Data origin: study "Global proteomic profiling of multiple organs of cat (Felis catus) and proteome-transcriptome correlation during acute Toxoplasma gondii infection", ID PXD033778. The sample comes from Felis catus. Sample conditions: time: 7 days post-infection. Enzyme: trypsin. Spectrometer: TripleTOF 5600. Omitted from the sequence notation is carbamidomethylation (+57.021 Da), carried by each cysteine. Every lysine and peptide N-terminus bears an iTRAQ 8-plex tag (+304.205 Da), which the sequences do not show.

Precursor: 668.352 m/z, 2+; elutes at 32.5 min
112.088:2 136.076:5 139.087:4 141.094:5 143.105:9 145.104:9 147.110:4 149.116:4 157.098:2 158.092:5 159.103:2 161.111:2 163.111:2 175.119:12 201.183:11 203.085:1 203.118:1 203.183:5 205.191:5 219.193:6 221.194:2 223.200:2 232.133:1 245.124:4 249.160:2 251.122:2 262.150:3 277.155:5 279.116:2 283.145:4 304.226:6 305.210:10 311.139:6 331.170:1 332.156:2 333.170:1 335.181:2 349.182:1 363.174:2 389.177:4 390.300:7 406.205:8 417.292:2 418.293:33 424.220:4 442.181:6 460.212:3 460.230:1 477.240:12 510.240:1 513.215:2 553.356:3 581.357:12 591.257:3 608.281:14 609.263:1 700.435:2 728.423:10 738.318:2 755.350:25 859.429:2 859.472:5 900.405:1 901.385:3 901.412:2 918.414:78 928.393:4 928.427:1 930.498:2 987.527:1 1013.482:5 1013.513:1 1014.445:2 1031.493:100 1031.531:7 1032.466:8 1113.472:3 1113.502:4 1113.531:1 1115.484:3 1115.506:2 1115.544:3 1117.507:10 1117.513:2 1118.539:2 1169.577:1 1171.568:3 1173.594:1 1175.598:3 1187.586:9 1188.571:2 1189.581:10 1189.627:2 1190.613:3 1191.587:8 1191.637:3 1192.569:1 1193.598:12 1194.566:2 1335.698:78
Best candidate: IYFMAGSSR
Match probability: 99%
Modifications: only the fixed ones; Chemical formula: C53[13C]7H94N15[15N]O16S; Theoretical neutral mass: 1334.6960 Da; Matched intensity: 51%; Backbone bonds with an ion: 8 of 8; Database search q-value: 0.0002; Measured neutral mass: 1334.689 Da
Ion assignments: 112.088: Imm-R-NH3 | 136.076: Imm-Y | 158.092: y1-NH3 | 175.119: y1 | 245.124: y2-NH3 | 262.150: y2 | 305.210: cleaved tag | 331.170: y3-H2O | 332.156: y3-NH3 | 349.182: y3 | 389.177: y4-NH3 | 390.300: a1 | 406.205: y4 | 418.293: b1 | 442.181: int YFM | 460.212: y5-NH3 | 477.240: y5 | 513.215: int YFMA | 581.357: b2 | 591.257: y6-NH3 | 608.281: y6 | 700.435: a3 | 728.423: b3 | 738.318: y7-NH3 | 755.350: y7 | 859.472: b4 | 900.405: y8-H2O | 901.385: y8-NH3 | 918.414: y8 | 930.498: b5 | 987.527: b6 | 1335.698: prec